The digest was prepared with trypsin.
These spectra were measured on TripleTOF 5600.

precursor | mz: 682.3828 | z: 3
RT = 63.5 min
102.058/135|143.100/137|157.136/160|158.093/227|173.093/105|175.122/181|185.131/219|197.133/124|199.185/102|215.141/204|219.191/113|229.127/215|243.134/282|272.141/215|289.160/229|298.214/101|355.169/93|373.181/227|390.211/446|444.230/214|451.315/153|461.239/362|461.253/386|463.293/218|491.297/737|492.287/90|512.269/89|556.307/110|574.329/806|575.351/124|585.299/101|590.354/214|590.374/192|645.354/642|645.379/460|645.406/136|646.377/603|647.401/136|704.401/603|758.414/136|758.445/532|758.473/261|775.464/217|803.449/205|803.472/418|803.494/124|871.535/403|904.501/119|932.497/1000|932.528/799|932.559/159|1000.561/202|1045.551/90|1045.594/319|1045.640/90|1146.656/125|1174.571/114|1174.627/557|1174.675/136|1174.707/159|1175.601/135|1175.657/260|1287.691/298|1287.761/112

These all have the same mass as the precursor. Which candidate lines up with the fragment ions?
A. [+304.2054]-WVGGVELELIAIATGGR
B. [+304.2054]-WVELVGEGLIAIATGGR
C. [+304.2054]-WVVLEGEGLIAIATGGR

Candidate A.

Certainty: almost certain, 99%
Peaks accounted for:
158.09 y(1)-17
173.09 internal-AT
175.12 y(1)
215.14 internal-EL-28
243.13 internal-EL
289.16 y(3)
298.21 internal-LIA
373.18 y(4)-17
390.21 y(4)
461.25 y(5)
463.29 a(1)
491.30 b(1)
492.29 y(10)-17(2+)
574.33 y(6)
590.35 b(2)
645.38 y(7)
704.40 b(4)
758.45 y(8)
803.47 b(5)
871.54 y(9)
932.53 b(6)
1000.56 y(10)
1045.59 b(7)
1174.63 b(8)